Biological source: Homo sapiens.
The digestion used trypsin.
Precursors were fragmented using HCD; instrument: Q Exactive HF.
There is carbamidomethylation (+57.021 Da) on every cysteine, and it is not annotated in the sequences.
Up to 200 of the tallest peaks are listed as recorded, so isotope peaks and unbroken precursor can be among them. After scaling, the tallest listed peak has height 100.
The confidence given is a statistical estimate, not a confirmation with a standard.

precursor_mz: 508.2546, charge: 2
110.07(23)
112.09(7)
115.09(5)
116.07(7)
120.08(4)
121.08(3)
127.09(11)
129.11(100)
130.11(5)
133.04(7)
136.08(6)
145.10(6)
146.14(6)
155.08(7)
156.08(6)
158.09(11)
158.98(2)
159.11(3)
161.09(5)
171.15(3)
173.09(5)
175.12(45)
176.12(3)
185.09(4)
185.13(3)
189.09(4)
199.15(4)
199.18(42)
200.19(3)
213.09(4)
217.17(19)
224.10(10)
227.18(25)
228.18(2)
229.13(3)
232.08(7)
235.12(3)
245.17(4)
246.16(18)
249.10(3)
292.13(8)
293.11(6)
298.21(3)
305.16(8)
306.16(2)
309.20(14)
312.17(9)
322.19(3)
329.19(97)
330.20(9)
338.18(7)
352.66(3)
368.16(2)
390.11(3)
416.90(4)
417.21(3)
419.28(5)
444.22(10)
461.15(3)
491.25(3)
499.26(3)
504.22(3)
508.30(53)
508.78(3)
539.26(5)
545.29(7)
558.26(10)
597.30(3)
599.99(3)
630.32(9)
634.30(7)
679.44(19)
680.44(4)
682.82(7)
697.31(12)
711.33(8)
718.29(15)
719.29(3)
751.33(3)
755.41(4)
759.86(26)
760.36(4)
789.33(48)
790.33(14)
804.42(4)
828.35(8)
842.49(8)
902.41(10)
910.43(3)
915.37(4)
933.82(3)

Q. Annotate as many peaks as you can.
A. 175.12 = y1 | 329.19 = y3 | 444.22 = y4 | 558.26 = y5 | 718.29 = y6 | 789.33 = y7 | 902.41 = y8 | 227.18 = b2 | 298.21 = b3 | 158.09 = y1-NH3 | 312.17 = y3-NH3 | 199.18 = a2 | 390.11 = int CND | 112.09 = immonium R-NH3 | 133.04 = immonium C(cam) | 176.12 = y1 iso1 | 200.19 = a2 iso1 | 330.20 = y3 iso1 | 790.33 = y7 iso1

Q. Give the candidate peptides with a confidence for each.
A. ILACNDPGR
Conf.: 99%
Alternative assignments: none in contention

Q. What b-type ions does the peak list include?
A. b2 and b3.

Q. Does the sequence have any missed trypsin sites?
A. No missed cleavages.

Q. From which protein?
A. TBC1 domain family member 24 (TBC1D24, Q9ULP9), residues 158 to 166.